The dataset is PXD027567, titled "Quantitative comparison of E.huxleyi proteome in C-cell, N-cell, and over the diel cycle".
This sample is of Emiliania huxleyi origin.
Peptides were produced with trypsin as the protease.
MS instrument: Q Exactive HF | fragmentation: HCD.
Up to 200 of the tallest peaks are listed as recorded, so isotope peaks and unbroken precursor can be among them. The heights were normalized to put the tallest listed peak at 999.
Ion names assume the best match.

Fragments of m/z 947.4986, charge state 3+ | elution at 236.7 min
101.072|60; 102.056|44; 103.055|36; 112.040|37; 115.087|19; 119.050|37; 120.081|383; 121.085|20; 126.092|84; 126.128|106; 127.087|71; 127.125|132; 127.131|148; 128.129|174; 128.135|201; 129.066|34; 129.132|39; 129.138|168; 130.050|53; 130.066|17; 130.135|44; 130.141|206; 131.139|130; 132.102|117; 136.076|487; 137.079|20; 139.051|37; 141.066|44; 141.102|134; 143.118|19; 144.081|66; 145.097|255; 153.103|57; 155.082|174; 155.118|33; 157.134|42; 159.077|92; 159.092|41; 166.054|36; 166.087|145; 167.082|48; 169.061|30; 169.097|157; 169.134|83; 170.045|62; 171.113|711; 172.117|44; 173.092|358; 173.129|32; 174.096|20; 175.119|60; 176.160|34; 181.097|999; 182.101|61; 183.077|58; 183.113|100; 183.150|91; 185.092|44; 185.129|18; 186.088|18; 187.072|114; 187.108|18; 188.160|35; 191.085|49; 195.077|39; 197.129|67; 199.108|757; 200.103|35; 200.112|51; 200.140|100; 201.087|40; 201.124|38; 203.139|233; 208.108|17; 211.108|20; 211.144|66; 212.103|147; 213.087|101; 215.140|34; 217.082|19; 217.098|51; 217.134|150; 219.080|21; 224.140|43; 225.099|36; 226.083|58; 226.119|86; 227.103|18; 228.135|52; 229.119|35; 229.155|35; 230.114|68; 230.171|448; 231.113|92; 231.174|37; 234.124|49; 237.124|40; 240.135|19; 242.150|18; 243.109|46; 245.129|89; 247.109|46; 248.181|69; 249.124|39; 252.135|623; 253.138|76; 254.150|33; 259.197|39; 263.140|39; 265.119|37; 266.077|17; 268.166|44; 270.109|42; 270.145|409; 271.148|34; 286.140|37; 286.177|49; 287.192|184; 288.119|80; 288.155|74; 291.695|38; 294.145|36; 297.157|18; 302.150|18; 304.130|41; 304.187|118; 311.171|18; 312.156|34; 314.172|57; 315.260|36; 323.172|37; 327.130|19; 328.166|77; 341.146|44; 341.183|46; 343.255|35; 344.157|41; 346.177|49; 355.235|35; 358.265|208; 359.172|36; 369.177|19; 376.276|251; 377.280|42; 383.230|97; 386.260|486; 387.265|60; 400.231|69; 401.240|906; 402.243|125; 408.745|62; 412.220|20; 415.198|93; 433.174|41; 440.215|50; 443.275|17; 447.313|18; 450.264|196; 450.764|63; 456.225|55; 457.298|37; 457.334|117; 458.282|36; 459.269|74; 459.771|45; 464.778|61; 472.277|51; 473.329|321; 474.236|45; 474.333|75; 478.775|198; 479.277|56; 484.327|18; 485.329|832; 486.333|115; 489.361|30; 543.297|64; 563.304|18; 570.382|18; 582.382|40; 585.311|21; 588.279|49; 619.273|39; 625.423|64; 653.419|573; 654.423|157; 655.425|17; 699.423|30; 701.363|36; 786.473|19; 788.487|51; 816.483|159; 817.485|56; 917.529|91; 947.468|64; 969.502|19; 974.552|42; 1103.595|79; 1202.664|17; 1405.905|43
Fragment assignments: 132.102 is y1 +L | 203.139 is y2 +A | 304.187 is y3 +T | 401.240 is y4 +P | 472.277 is y5 +A | 287.192 is b1 +[TMT6plex]-G | 386.260 is b2 +V | 485.329 is b3 +V | 582.382 is b4 +P | 653.419 is b5 +A | 816.483 is b6 +Y | 917.529 is b7 +T | 974.552 is b8 +G | 1103.595 is b9 +E | 1202.664 is b10 +V | 185.129 is y2-H2O | 286.177 is y3-H2O | 383.230 is y4-H2O | 259.197 is a1 | 358.265 is a2 | 457.334 is a3 | 625.423 is a5 | 788.487 is a6 | 252.135 is int(TAP-H2O) | 268.166 is int(VPA) | 270.109 is int(TGE-H2O) | 270.145 is int(TAP) | 286.140 is int(GEV) | 288.119 is int(TGE) | 328.166 is int(PFT-H2O) | 341.183 is int(APTA) | 344.157 is int(TQN) | 346.177 is int(PFT) | 433.174 is int(GEVM[Oxidation]) | 474.236 is int(PFTQ) | 588.279 is int(PFTQN) | 619.273 is int(PAYTGE) | 701.363 is int(PFTQNI) | 101.072 is Imm-Q | 102.056 is Imm-E | 120.081 is Imm-F | 136.076 is Imm-Y | 230.171 is whole tag | 126.128 is tag reporter | 127.125 is tag reporter | 127.131 is tag reporter | 128.129 is tag reporter | 128.135 is tag reporter | 129.132 is tag reporter | 129.138 is tag reporter | 130.135 is tag reporter | 130.141 is tag reporter | 131.139 is tag reporter | 121.085 is Imm-F isotope | 137.079 is Imm-Y isotope | 231.174 is whole tag isotope | 253.138 is int(TAP-H2O) isotope | 271.148 is int(TAP) isotope | 387.265 is b2 isotope | 402.243 is y4 isotope | 486.333 is b3 isotope | 654.423 is b5 isotope | 655.425 is b5 2nd isotope | 817.485 is b6 isotope
First choice: [TMT6plex]-GVVPAYTGEVM[Oxidation]APFTQNIFTAPTAL
Reliability: 99%
Competing matches: nothing close
PTMs: a TMT 6/10/11-plex tag on the N-terminus and oxidation on M11
Mass error: +2.5 ppm
Explained intensity: 48%
Bond coverage: 15 of 24
Residues the ladder does not order: M11-T20